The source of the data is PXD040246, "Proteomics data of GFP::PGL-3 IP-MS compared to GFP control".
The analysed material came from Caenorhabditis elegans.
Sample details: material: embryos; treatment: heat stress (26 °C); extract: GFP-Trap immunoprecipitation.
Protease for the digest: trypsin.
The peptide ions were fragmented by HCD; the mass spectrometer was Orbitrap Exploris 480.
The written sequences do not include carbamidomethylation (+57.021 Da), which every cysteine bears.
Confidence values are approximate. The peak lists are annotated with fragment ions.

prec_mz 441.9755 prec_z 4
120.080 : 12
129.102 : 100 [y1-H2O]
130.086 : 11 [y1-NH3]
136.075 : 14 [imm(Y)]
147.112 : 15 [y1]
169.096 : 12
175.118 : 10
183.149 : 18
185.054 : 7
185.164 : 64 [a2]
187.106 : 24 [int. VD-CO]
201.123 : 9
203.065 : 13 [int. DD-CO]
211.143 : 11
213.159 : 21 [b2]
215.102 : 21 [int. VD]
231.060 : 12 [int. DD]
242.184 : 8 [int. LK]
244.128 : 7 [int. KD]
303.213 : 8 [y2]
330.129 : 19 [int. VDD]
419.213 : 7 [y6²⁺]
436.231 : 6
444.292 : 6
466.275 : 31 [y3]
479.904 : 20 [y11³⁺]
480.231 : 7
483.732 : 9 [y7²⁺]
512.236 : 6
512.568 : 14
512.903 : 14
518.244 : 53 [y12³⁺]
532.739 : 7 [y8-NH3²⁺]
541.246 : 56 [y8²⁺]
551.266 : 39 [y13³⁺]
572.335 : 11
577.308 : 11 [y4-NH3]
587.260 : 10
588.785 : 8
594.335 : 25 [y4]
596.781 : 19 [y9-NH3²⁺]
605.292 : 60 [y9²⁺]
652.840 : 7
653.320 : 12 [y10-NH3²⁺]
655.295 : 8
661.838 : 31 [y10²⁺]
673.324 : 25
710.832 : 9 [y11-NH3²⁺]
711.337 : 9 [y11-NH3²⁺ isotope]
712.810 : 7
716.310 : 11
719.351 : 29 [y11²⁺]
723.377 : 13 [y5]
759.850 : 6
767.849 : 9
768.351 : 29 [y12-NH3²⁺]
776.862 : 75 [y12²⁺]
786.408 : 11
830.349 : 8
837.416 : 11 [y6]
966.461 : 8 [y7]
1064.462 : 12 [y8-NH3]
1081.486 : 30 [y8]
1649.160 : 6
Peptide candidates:
- IVDDLKDENEQYRK - firm, 99%
Theoretical neutral mass: 1763.8690 Da; Precursor error: +2.2 ppm; Matched intensity: 78%; Bonds covered: 13 of 13; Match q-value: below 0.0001; Taxon: Caenorhabditis elegans